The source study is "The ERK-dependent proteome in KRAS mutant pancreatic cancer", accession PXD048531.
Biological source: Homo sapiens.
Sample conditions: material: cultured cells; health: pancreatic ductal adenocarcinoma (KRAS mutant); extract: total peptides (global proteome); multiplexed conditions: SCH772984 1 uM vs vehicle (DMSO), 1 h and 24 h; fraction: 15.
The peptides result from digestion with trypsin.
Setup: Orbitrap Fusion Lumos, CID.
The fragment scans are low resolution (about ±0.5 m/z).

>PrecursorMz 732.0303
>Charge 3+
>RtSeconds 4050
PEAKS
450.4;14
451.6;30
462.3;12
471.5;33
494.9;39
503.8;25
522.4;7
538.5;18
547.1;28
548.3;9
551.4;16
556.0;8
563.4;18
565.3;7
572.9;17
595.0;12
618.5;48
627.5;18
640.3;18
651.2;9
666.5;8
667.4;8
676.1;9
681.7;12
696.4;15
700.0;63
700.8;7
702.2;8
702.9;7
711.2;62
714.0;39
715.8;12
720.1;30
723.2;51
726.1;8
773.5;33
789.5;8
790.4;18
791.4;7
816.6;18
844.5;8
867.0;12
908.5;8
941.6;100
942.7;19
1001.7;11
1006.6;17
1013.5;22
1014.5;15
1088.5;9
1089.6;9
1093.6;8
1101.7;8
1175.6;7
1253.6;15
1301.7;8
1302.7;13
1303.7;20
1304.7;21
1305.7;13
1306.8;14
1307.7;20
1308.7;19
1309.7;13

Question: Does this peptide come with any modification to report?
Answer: Reportable modification: yes; a TMTpro tag on the N-terminus and carbamidomethylation on C9.

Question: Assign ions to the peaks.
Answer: y3 at 462.3, y8^2 at 471.5, b8-H2O^2 at 538.5, y9^2 at 551.4, y4 at 563.4, y10^2 at 595.0, b9-H2O^2 at 618.5, b9^2 at 627.5, b10^2 at 676.1, b11^2 at 711.2, parent-H2O^3 at 726.1, y6 at 773.5, b5 at 790.4, b5 isotope at 791.4, b13^2 at 816.6, y7 or y15^2 at 844.5, b14^2 at 867.0, b15-H2O^2 at 908.5, y8 at 941.6, y8 isotope at 942.7, b16-H2O^2 at 1001.7, b7 at 1006.6, b8 at 1093.6, y9 at 1101.7, b9 at 1253.6

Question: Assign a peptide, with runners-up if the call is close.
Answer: (+304.21)-TTPDASESC(+57.02)PAPLTTWR (0.99)

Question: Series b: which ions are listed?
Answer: b5, b7, b8, b9, b10, b11, b13 and b14.